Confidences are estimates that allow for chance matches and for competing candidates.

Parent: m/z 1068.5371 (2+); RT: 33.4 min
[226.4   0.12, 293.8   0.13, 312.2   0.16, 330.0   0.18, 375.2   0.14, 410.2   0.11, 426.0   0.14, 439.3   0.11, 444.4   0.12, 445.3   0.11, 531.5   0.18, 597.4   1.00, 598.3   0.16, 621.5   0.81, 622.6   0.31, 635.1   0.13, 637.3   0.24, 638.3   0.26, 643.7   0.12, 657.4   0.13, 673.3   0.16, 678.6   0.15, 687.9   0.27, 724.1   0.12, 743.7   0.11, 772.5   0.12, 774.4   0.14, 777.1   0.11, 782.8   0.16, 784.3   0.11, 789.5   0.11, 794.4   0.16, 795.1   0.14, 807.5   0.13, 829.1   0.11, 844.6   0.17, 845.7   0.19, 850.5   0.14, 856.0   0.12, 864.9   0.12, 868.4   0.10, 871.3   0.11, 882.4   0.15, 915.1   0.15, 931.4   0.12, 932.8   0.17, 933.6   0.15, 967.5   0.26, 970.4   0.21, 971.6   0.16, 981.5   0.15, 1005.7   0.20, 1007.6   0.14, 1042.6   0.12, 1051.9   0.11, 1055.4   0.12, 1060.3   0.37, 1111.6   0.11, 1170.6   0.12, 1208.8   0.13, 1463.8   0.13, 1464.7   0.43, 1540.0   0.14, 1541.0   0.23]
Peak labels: y6 597.4, y10 967.5, y15 1463.8, b4 444.4, b6 +TQ 673.3, b15 1540.0, b12-H2O 1208.8, b3-NH3 or y3-NH3 312.2, y6 iso1 598.3
Shortlist:
1. KVTDTQPGQLTGPTN(deam)GPNGPR, 25%

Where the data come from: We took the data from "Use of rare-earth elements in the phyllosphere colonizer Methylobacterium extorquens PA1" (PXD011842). Biological source: Methylorubrum extorquens PA1. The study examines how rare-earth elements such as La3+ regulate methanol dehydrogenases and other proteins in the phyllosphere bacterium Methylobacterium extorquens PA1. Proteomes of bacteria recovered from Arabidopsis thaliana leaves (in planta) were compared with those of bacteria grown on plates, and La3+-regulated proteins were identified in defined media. Experimental condition: strain: PA1; material: bacterial cells. Protease: trypsin. Which instrument and fragmentation? Orbitrap Fusion and HCD. Fragment m/z values are accurate only to about 0.5.